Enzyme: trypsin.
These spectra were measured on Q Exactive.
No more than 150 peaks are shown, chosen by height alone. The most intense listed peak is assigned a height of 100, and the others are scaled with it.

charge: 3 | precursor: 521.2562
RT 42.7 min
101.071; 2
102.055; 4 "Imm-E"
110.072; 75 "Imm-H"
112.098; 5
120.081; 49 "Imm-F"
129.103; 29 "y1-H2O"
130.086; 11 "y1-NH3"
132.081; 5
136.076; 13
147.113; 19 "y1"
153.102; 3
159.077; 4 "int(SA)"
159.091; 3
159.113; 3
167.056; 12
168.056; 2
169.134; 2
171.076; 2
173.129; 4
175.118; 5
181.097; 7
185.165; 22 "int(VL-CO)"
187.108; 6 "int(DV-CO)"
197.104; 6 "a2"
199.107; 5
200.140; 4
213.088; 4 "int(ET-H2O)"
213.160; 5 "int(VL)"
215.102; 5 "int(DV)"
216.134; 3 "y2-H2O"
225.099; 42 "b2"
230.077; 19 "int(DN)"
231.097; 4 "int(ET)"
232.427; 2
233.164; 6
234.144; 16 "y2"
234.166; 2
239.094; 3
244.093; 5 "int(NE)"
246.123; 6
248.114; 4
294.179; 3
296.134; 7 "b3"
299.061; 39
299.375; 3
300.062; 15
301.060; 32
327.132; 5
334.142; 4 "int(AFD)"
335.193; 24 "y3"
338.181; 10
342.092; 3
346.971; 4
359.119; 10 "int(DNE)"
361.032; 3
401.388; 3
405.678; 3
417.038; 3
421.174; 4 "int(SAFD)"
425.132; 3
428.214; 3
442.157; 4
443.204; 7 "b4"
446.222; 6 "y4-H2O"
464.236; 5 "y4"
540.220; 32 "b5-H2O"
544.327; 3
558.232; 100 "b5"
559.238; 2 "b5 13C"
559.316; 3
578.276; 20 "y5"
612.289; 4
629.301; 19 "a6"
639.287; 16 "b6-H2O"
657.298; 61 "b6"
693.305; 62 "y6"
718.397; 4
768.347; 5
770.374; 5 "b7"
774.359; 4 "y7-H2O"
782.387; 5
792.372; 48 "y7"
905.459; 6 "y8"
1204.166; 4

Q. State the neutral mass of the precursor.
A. Multiplying (m/z − 1.00728) by 3 gives a neutral mass of 1560.747 Da.

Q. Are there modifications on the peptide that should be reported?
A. No reportable modification.

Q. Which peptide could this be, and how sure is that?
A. HSAFDVLVDNETSK
Estimated confidence: 99%
Alternative assignments: none in contention

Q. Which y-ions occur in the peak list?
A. y1, y2, y3, y4, y5, y6, y7 and y8.

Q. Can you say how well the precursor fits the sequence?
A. The computed m/z is 521.2546; the error is therefore +3.1 ppm.